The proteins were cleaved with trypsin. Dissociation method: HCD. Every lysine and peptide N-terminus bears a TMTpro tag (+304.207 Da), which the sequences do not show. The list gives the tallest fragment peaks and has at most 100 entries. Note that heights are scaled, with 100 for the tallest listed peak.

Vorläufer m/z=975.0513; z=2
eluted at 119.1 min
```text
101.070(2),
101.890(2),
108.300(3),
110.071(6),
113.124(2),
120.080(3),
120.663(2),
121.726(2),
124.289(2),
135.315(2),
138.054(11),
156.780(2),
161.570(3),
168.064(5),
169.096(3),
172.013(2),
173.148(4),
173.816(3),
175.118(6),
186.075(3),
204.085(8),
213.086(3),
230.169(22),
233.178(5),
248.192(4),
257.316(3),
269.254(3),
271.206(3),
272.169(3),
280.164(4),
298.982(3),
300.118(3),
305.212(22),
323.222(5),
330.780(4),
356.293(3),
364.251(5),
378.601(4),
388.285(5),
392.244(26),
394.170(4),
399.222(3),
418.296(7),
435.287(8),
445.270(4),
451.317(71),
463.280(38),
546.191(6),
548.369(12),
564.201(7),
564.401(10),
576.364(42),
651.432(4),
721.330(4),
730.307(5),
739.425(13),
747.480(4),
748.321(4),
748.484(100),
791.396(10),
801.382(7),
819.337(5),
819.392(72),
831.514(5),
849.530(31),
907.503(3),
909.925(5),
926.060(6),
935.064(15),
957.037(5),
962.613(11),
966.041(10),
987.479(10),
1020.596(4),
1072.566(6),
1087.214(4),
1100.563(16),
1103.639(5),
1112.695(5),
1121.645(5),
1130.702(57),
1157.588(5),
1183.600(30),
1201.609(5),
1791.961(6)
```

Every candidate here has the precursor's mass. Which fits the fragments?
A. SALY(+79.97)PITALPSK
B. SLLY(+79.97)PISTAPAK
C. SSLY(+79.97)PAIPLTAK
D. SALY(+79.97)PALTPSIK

Option D: SALY(+79.97)PALTPSIK.

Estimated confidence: almost certain, 99%
Labelled peaks:
y1 451.317
y2 564.401
y3 651.432
y4 748.484
y5 849.530
y6 962.613
y8 1130.702
b1 392.244
b2 463.280
b3 576.364
b4 819.392
b6 987.479
b7 1100.563
b8 1201.609
y5-H2O 831.514
y8-H2O 1112.695
b2-H2O 445.270
b4-H2O 801.382
b8-H2O 1183.600
a1 364.251
a2 435.287
a3 548.369
a4 791.396
a7 1072.566
precursor-H3PO4 2+ 926.060
precursor-H2O 2+ 966.041
internal PA 169.096
internal LTPS 399.222
whole tag 305.212